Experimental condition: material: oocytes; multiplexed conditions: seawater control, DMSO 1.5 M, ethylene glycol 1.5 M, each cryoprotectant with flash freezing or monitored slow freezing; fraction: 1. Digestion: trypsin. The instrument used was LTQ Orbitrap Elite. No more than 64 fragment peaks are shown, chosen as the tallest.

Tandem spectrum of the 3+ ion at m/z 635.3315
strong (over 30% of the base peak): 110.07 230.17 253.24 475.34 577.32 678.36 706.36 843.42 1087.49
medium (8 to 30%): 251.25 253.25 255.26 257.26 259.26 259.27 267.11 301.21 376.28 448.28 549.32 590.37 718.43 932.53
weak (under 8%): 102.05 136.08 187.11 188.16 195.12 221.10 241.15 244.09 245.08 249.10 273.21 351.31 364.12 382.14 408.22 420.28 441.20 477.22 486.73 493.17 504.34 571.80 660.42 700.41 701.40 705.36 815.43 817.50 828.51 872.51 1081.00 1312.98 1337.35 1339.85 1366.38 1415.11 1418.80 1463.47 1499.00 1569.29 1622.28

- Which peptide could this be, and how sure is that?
  [TMT6plex]-AFEEHEDVQDVK[TMT6plex]
How sure: confident, 99%
Alternatives: none

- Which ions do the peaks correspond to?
  706.36 -> b4 | 110.07 -> Imm-H | 577.32 -> b3 | 230.17 -> tag ion | 843.42 -> b5 | 1087.49 -> b7 | 678.36 -> a4 | 475.34 -> y2 | 376.28 -> y1 | 590.37 -> y3 | 549.32 -> a3 | 718.43 -> y4 | 448.28 -> b2 | 301.21 -> b1 | 932.53 -> y6 | 267.11 -> int(EH) | 701.40 -> y4-NH3 | 382.14 -> int(HED) | 817.50 -> y5 | 102.05 -> Imm-E | 486.73 -> b6 2+ | 273.21 -> a1 | 249.10 -> int(EH-H2O) | 245.08 -> int(ED) | 244.09 -> int(QD) | 420.28 -> a2 | 364.12 -> int(HED-H2O) | 815.43 -> a5 | 700.41 -> y4-H2O